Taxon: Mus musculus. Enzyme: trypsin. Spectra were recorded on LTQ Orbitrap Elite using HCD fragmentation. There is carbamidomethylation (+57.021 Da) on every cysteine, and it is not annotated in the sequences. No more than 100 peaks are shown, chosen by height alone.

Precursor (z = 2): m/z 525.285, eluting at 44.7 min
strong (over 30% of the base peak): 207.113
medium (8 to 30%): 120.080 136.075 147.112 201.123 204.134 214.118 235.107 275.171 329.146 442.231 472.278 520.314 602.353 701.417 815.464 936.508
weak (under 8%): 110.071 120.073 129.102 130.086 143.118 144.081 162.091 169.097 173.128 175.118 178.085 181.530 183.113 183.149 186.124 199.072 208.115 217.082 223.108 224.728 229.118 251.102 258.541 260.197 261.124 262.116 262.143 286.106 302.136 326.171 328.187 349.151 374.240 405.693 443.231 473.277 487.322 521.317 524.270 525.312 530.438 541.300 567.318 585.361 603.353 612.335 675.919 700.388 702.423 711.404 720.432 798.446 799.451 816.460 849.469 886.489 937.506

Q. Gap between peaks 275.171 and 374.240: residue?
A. That is a gap of 99.069, so it matches valine (V) (residue mass 99.068).

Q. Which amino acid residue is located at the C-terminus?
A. K, lysine.

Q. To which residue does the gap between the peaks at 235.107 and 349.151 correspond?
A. Taking the difference yields 114.044, in agreement with asparagine (N), residue mass 114.043.

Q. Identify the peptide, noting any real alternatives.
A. SFNVDLVAGK
Certainty: 99%

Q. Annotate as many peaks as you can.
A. 120.08 = imm F; 129.10 = y1-H2O; 130.09 = y1-NH3; 147.11 = y1; 186.12 = y2-H2O; 201.12 = DL-CO internal; 204.13 = y2; 207.11 = a2; 208.12 = a2 M+1; 214.12 = NV internal; 229.12 = DL internal; 235.11 = b2; 262.12 = FN internal; 275.17 = y3; 328.19 = VDL internal; 329.15 = NVD internal; 349.15 = b3; 374.24 = y4; 442.23 = NVDL internal; 443.23 = NVDL internal M+1; 487.32 = y5; 602.35 = y6; 603.35 = y6 M+1; 701.42 = y7; 702.42 = y7 M+1; 798.45 = y8-NH3; 815.46 = y8; 816.46 = y8 M+1
Probably co-isolated: YSVDIPLDK (2+, m/z 525.28): 251.10 = b2; 472.28 = y4; 585.36 = y5; 700.39 = y6; 799.45 = y7; 886.49 = y8